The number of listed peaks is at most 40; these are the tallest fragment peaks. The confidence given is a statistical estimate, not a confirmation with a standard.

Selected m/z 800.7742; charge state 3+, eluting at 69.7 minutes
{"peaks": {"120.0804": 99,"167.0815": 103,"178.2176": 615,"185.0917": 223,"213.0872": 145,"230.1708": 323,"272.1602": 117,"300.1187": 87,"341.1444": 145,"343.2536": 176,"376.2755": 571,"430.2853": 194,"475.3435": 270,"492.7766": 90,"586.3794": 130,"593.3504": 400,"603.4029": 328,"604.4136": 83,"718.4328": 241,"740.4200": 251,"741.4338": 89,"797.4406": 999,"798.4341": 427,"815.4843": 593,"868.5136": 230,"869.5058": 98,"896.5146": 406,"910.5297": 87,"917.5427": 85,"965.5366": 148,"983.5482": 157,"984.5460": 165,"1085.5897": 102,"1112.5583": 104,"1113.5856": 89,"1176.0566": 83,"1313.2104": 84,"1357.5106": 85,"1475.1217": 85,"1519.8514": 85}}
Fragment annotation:
ion	m/z
b5	797.4406
y5	815.4843
y1	376.2755
b6	896.5146
b3	593.3504
y3	603.4029
tag ion	230.1708
y2	475.3435
b4	740.4200
y4	718.4328
a6	868.5136
int PD-CO	185.0917
b2	430.2853
b1	343.2536
b7 isotope	984.5460
b7	983.5482
b7-H2O	965.5366
int PDQ	341.1444
int PD	213.0872
y3-NH3	586.3794
int TGL	272.1602
F immonium	120.0804
Proposed sequence: (+229.16)-LSYFGVSETTGLTPDQVK(+229.16) (almost certain)
Precursor error: +0.7 ppm
Matched intensity: 72%
Cleavages seen: 12 of 17
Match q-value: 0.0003
Species: Mus musculus

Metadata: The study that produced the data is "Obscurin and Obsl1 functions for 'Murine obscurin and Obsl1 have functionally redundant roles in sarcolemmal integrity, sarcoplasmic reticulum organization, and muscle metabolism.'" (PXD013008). Organism(s): Mus musculus. Recorded for this sample: run type: fraction series; material: tibialis anterior muscle. Protease for the digest: trypsin. These are HCD spectra acquired on LTQ Orbitrap Elite.